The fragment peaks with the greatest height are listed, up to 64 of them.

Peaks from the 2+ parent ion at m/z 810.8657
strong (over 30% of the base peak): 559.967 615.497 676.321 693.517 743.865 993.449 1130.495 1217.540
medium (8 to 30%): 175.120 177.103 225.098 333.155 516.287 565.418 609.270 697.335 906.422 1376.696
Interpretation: GFQASHSTEC(cam)GGQVR (confidence 0.99)
Mods: carbamidomethylation on C10 | Elemental formula: C65H101N23O24S | Precursor error: +3.6 ppm | Share of listed intensity explained: 52% | Protein match: Bone morphogenetic protein 1 (Bmp1, P98063) | Organism: Mus musculus
Labelled peaks: 175.120 y1, 177.103 a2, 225.098 int SH, 333.155 b3, 516.287 y5, 609.270 y11^2, 676.321 y6, 906.422 y8, 993.449 y9, 1130.495 y10, 1217.540 y11

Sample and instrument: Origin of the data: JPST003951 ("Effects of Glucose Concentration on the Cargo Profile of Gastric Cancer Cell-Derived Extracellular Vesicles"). The sample derives from Mus musculus. The sample: strain: GAN-KP gastric cancer cells; material: extracellular vesicles from conditioned medium. The sample was digested using trypsin. The instrument in this experiment was Q Exactive.